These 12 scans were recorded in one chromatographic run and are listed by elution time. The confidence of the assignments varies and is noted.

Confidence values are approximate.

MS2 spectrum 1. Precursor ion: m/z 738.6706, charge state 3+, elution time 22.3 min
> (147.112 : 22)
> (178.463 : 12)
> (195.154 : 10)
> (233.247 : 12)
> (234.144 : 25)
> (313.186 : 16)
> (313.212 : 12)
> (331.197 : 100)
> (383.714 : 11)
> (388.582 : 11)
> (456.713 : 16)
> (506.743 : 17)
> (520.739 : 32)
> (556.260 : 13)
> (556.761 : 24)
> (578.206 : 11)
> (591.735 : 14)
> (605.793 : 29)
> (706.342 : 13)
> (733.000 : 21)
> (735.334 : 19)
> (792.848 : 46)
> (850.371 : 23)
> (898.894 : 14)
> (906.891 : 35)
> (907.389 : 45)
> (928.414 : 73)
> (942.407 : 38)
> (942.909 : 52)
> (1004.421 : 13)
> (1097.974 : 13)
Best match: RRPEEENEAVGSDDNNAPSK (0.99)
Modifications: none
Annotation:
ion	m/z
y1	147.112
y2	234.144
y3	331.197
y10	1004.421
b2	313.212
b8 2+	520.739
b9 2+	556.260
b10 2+	605.793
b13 2+	735.334
b14 2+	792.848
b16 2+	906.891
b17 2+	942.407
y3-H2O	313.186
parent-NH3 3+	733.000
b16 2+ isotope	907.389
b17 2+ isotope	942.909

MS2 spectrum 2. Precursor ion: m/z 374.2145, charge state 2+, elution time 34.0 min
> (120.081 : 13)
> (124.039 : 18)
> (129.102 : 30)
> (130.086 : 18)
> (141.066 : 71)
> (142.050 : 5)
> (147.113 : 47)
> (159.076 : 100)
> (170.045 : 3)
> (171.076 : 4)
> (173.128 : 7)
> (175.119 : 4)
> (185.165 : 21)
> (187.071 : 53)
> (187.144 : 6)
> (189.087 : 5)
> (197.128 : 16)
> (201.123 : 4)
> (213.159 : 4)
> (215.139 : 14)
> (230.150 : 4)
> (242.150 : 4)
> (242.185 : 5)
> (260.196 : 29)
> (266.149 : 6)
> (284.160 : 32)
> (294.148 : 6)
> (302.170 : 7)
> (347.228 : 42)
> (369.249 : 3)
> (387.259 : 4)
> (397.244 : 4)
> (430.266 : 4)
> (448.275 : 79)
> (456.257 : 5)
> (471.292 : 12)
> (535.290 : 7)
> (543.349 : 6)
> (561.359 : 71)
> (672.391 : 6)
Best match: GEITSLK (0.95)
Modifications: none
Annotation:
ion	m/z
y1	147.113
y2	260.196
y3	347.228
y4	448.275
y5	561.359
b2	187.071
y1-H2O	129.102
y1-NH3	130.086
y2-H2O	242.185
y4-H2O	430.266
y5-H2O	543.349
y6-H2O	672.391
a2	159.076
internal TS-H2O	171.076
internal SL-CO	173.128
internal IT-CO	187.144
internal TS	189.087
internal IT-H2O	197.128
internal SL	201.123
internal IT	215.139
internal ITS-H2O	284.160
internal ITS	302.170

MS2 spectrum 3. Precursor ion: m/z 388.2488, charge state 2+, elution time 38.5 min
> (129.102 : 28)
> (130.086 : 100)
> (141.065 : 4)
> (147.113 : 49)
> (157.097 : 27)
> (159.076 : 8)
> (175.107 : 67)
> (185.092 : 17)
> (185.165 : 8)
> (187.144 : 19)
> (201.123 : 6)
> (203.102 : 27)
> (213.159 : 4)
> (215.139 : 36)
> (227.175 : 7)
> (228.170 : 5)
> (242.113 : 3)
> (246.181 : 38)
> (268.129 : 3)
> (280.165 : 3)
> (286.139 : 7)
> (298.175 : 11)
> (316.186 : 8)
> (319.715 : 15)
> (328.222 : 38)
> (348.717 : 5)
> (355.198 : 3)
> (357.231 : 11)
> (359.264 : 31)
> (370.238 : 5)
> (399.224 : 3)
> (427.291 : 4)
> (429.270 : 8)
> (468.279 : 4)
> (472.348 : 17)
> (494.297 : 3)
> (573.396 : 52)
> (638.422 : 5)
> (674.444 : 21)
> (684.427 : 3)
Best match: TTTILVK (0.98)
Modifications: none
Annotation:
ion	m/z
y1	147.113
y2	246.181
y3	359.264
y4	472.348
y5	573.396
y6	674.444
b2	203.102
y1-H2O	129.102
y1-NH3	130.086
y2-H2O	228.170
b2-H2O	185.092
b3-H2O	286.139
b4-H2O	399.224
a2	175.107
internal LV-CO	185.165
internal TI-CO	187.144
internal LV	213.159
internal TI	215.139
internal IL	227.175
internal TTI-H2O	298.175
internal TTI	316.186
internal TIL	328.222
internal TILV	427.291
internal TTIL	429.270

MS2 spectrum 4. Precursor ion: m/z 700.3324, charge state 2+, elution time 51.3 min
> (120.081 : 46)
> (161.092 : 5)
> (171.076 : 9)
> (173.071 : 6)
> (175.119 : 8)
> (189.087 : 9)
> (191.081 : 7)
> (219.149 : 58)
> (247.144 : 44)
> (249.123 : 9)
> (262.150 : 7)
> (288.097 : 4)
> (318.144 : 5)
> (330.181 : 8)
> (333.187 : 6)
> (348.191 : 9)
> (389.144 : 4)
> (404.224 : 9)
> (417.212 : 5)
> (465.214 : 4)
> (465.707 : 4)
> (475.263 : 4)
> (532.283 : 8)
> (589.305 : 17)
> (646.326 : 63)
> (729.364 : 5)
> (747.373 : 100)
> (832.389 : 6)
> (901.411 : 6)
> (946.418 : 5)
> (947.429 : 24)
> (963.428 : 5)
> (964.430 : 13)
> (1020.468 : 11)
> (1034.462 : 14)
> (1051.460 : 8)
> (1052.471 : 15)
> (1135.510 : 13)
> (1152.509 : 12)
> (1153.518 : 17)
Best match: none found

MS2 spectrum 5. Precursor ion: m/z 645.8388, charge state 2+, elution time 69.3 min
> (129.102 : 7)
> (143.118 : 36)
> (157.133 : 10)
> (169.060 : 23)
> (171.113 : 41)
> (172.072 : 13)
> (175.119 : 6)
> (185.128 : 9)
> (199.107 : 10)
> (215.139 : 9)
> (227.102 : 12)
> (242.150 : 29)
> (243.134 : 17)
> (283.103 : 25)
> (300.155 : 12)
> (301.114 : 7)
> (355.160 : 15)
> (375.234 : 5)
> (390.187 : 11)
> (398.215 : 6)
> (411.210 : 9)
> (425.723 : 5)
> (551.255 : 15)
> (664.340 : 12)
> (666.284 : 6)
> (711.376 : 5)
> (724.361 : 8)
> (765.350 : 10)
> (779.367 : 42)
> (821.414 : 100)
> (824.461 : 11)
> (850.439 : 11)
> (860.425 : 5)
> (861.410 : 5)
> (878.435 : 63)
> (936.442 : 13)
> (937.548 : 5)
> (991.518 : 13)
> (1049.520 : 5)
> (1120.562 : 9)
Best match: AVALDPGYESIR (0.98)
Modifications: none; Source protein: ABC transporter domain-containing protein (Mp_7g16260, A0AAF6C0A6); Species: Marchantia polymorpha
Annotation:
ion	m/z
y1	175.119
y3	375.234
y6	724.361
y7	821.414
y7 2+	411.210
y8	936.442
y9	1049.520
y10	1120.562
b2	171.113
b3	242.150
a2	143.118
internal ALD	300.155

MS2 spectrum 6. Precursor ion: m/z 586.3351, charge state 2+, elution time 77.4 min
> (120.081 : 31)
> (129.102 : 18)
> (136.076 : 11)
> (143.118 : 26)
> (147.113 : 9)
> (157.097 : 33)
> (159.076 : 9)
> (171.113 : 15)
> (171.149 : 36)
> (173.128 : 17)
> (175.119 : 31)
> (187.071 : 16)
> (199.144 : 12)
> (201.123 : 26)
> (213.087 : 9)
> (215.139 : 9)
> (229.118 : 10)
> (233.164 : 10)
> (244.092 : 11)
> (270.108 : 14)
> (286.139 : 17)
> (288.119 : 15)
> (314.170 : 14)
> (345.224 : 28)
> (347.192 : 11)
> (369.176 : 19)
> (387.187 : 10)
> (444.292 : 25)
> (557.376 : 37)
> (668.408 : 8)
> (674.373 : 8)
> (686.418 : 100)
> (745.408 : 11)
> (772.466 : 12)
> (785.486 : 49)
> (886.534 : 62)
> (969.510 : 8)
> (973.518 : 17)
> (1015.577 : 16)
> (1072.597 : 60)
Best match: VGETVELVGLR (0.90)
Modifications: none
Annotation:
ion	m/z
y1	175.119
y3	345.224
y4	444.292
y5	557.376
y6	686.418
y7	785.486
y8	886.534
y9	1015.577
y10	1072.597
b2	157.097
b3	286.139
b4	387.187
y6-H2O	668.408
b4-H2O	369.176
a2	129.102
internal GL-CO	143.118
internal GE-CO	159.076
internal GL	171.113
internal TV-CO	173.128
internal GE	187.071
internal TV	201.123
internal VE	229.118
internal GET-H2O	270.108
internal GET	288.119

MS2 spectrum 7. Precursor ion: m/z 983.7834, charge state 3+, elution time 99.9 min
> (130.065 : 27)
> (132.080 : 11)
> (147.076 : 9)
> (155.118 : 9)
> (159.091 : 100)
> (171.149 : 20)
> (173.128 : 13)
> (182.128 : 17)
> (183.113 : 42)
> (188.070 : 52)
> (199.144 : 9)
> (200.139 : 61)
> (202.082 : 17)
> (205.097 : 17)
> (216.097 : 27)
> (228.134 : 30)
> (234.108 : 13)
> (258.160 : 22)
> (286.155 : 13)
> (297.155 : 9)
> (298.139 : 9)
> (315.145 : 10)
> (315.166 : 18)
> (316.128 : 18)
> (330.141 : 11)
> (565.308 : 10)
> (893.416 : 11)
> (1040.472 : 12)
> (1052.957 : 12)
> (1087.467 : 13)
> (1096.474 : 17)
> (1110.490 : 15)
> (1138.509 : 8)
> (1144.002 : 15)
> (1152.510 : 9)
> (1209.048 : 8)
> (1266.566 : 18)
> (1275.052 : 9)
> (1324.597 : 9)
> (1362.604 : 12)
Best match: none found

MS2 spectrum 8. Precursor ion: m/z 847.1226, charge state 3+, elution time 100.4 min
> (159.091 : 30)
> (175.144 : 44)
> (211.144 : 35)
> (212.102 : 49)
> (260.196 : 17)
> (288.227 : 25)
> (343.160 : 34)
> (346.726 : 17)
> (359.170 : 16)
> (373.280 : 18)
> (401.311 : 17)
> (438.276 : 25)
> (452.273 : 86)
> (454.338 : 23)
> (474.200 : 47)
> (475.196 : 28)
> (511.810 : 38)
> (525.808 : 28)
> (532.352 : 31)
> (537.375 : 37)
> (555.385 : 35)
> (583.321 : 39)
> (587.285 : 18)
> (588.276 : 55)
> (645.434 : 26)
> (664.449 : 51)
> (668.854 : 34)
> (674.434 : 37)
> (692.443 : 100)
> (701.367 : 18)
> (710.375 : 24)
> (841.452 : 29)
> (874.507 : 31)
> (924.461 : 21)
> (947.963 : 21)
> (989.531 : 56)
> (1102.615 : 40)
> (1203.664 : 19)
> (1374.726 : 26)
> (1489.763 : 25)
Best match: unidentified

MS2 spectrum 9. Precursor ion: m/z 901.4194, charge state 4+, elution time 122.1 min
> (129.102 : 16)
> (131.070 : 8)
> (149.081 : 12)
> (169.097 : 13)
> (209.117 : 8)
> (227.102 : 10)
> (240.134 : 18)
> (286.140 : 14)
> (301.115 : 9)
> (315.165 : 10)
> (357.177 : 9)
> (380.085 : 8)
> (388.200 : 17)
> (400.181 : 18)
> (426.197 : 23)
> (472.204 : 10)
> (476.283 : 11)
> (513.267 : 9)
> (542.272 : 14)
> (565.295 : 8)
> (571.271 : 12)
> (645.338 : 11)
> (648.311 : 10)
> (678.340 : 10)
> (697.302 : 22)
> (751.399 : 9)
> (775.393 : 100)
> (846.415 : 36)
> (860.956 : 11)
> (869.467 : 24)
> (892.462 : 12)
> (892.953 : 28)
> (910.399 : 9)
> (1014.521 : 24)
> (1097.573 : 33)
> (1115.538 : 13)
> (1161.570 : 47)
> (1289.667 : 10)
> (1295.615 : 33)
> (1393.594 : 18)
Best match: no confident match

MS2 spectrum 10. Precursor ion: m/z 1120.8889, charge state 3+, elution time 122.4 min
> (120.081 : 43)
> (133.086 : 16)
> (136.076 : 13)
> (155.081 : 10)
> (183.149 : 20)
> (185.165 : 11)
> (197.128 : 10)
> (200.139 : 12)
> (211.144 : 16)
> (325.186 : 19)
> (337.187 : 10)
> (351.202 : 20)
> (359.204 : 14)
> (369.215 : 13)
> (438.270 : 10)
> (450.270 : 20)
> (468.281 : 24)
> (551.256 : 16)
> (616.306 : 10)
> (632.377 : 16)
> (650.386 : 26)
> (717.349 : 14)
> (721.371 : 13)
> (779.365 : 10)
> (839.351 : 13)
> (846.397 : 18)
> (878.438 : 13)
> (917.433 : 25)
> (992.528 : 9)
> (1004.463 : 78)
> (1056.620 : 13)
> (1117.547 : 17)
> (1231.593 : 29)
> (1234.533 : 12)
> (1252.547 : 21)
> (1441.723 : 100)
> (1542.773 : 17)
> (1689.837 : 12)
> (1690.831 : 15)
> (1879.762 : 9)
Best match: SIPGLTVPSPDSGATGSFFTPINISAETGAESPR (0.90)
Modifications: none; Source protein: Uncharacterized protein (AXG93_3384s1030, A0A176WEW8); Species: Marchantia polymorpha
Annotation:
ion	m/z
y3	359.204
y6	616.306
y7	717.349
y8	846.397
y9	917.433
y10	1004.463
y11	1117.547
y12	1231.593
y14	1441.723
y14 2+	721.371
y15	1542.773
y16	1689.837
b5	468.281
b4-H2O	337.187
b5-H2O	450.270
b7-H2O	650.386
internal PG	155.081
internal IP-CO	183.149
internal VP	197.128
internal IP	211.144
internal PIN	325.186
internal PGLT	369.215
internal PINI	438.270
immonium F	120.081
y16 isotope	1690.831

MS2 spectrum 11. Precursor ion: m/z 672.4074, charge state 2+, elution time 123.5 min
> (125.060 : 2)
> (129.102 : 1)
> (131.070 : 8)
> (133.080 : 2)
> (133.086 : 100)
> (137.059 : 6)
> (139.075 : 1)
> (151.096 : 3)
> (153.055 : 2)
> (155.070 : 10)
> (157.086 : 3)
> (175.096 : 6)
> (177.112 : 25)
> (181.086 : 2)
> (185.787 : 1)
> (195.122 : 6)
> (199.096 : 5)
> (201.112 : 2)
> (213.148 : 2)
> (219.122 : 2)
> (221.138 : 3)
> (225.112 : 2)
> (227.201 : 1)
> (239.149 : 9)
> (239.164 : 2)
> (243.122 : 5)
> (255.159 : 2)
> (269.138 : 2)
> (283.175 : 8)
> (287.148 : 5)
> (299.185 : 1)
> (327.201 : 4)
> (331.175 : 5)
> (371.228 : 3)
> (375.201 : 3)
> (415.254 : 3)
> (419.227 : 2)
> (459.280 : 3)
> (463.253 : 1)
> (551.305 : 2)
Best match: unassigned

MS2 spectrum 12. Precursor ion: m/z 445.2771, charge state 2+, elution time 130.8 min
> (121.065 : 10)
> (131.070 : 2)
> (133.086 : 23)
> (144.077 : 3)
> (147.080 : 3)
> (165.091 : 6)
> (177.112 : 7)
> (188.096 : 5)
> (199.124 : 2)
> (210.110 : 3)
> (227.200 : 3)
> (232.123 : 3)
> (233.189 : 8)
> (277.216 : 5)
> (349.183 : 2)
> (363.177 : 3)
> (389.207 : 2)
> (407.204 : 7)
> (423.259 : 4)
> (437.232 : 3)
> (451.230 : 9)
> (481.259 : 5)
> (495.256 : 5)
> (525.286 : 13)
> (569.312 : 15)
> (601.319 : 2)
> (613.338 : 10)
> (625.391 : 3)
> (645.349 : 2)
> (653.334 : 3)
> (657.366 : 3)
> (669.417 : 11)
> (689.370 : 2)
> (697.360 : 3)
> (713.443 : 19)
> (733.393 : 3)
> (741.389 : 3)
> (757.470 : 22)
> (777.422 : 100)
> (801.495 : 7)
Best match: not identified

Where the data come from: Sample organism: Marchantia polymorpha. The protein sample was treated with trypsin for digestion. The spectra come from Orbitrap Exploris 480, and fragmentation was by HCD.